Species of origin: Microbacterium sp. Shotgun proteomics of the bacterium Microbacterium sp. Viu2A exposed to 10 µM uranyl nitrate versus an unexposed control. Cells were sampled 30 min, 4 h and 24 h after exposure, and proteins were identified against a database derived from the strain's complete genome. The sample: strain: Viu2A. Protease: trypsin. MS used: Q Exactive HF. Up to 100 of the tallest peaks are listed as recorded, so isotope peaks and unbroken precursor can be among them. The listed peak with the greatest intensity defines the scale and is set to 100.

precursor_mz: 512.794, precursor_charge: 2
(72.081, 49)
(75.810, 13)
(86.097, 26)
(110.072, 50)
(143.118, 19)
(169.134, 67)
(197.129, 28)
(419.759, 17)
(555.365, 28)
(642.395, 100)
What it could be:
- DAPVSPLGIR (90%)
Mods: none
Elemental formula: C45H77N13O14
Backbone bonds with an ion: 3 of 9
Annotated peaks:
  72.081 imm. V
  86.097 imm. L/I
  169.134 internal PV-CO
  197.129 internal PV
  419.759 y8²⁺
  555.365 y5
  642.395 y6